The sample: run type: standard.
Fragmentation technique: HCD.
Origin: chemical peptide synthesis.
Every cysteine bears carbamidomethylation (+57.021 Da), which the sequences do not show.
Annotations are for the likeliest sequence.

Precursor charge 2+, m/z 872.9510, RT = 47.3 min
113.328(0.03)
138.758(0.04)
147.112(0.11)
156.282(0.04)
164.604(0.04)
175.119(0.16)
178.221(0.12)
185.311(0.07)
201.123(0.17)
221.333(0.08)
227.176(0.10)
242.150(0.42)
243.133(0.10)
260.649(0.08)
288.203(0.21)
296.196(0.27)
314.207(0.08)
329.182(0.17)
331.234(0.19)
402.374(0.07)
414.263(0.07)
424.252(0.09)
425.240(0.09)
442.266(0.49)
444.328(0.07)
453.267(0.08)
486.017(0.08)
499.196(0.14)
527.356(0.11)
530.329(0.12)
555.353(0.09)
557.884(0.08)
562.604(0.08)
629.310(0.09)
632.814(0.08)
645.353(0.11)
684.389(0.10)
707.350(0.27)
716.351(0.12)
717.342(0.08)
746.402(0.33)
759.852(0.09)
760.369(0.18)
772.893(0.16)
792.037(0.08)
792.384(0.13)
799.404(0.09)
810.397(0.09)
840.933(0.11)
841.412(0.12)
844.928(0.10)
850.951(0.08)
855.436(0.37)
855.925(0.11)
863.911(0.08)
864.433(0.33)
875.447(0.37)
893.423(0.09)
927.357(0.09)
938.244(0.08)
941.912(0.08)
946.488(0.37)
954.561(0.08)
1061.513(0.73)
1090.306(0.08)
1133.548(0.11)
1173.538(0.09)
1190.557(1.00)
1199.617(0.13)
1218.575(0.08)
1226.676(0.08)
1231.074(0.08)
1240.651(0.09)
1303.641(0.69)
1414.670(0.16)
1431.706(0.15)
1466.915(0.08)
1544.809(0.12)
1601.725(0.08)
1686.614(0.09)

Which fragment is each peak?
175.119: y1, 288.203: y2, 530.329: y4, 645.353: y5, 746.402: y6, 875.447: y7, 946.488: y8, 1061.513: y9, 1190.557: y10, 1303.641: y11, 1431.706: y12, 716.351: y12²⁺, 772.893: y13²⁺, 201.123: b2, 314.207: b3, 442.266: b4, 555.353: b5, 684.389: b6, 1173.538: y10-NH3, 1414.670: y12-NH3, 707.350: y12-H2O²⁺, 296.196: b3-H2O, 424.252: b4-H2O, 425.240: b4-NH3, 527.356: a5, 864.433: prec-NH3²⁺, 227.176: LL internal, 242.150: LQ internal, 243.133: LE internal, 329.182: SLQ internal

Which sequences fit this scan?
- LSLQLEDAETDELLR, near certain

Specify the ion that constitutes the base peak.
That peak, m/z 1190.557, is y10: the last 10 residues (EDAETDELLR), charge 1+.